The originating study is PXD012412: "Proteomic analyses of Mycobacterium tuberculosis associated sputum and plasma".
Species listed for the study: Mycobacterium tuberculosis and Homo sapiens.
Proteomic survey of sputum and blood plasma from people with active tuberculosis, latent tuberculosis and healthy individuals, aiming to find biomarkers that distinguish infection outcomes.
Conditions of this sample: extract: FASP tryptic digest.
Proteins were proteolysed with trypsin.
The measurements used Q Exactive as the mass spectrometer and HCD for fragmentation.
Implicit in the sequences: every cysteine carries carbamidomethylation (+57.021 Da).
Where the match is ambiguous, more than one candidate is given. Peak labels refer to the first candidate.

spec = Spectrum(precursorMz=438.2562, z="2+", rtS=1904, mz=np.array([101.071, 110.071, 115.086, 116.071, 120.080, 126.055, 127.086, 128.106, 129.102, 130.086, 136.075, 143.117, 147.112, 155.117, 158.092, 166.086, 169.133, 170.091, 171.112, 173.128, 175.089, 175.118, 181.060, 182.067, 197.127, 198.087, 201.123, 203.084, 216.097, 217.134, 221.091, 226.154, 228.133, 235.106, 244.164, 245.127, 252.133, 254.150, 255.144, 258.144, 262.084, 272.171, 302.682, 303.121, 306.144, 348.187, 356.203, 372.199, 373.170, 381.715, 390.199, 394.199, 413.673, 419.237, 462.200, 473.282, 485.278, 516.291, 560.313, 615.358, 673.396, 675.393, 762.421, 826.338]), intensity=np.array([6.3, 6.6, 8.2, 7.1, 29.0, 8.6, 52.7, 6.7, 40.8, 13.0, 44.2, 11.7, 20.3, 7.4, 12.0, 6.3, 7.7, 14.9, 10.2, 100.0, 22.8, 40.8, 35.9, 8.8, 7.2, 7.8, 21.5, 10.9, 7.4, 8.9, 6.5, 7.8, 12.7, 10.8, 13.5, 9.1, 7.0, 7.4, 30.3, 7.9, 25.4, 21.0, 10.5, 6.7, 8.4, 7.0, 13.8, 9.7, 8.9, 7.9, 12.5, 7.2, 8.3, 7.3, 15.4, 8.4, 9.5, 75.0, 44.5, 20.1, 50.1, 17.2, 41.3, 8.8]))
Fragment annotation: imm(Q) (101.07), imm(F) (120.08), y1-H2O (129.10), y1-NH3 (130.09), y1 (147.11), a2 (173.13), b2 (201.12), y2-H2O (226.15), y2 (244.16), b6-H2O²⁺ (356.20), internal SQR (372.20), y6²⁺ (381.72), b4 (485.28), y5 (675.39), y6 (762.42)
Candidate: LSQRFPK
ID confidence: 0.75
Alternative assignments: none close